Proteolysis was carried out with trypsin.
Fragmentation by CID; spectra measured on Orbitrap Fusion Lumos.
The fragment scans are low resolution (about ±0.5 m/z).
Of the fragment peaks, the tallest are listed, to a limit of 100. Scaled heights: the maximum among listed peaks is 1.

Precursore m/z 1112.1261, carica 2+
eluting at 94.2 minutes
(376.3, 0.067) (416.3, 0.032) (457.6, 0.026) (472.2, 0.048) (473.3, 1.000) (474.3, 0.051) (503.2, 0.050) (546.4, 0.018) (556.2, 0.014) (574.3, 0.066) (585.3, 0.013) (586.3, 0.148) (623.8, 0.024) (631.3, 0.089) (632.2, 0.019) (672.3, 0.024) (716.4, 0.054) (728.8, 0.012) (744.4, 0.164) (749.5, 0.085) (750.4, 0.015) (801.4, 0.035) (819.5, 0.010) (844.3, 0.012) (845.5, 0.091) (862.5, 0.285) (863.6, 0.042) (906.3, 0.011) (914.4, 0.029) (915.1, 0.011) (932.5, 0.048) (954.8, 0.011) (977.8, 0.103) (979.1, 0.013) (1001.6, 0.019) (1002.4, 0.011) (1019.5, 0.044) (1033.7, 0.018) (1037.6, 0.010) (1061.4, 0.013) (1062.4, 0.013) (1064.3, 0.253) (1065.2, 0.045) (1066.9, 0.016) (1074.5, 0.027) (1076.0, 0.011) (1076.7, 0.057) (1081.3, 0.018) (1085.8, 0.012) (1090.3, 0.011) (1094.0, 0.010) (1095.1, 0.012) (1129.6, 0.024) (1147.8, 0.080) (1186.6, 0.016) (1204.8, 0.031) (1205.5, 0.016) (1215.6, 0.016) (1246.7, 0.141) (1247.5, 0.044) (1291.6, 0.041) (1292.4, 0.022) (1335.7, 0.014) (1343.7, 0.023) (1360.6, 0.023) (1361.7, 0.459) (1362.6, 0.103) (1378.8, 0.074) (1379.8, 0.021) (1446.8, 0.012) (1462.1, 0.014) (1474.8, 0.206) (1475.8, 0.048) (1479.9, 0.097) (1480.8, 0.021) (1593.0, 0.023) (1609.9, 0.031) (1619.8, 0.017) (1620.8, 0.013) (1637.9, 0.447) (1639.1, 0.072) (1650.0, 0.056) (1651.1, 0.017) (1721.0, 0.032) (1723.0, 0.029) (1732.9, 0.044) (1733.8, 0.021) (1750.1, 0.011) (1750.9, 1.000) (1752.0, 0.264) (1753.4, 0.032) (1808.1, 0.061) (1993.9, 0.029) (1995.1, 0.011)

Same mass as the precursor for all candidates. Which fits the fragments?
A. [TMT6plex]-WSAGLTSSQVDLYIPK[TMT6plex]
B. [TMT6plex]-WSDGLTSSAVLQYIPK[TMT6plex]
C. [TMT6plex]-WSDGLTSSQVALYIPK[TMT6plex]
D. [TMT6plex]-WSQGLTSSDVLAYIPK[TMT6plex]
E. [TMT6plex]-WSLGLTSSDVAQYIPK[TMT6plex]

Answer: A
How many b and y ions match? 29 for A, 12 for B, 14 for C, 17 for D and 12 for E.

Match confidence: 0.99
Matched peaks:
376.3: y1+
416.3: b1+
473.3: y2+
474.3: y2+ 13C
503.2: b2+
574.3: b3+
586.3: y3+
631.3: b4+
632.2: b4+ 13C
716.4: a5+
744.4: b5+
749.5: y4+
750.4: y4+ 13C
845.5: b6+
862.5: y5+
863.6: y5+ 13C
914.4: b7-H2O+
932.5: b7+
977.8: y6+
1001.6: b8-H2O+
1002.4: b8-H2O+ 13C
1019.5: b8+
1076.7: y7+
1129.6: b9-H2O+
1147.8: b9+
1204.8: y8+
1246.7: b10+
1247.5: b10+ 13C
1291.6: y9+
1343.7: b11-H2O+
1361.7: b11+
1362.6: b11+ 13C
1378.8: y10+
1379.8: y10+ 13C
1474.8: b12+
1475.8: b12+ 13C
1479.9: y11+
1480.8: y11+ 13C
1593.0: y12+
1609.9: a13+
1637.9: b13+
1639.1: b13+ 13C
1650.0: y13+
1651.1: y13+ 13C
1721.0: y14+
1723.0: a14+
1732.9: b14-H2O+
1750.9: b14+
1752.0: b14+ 13C
1808.1: y15+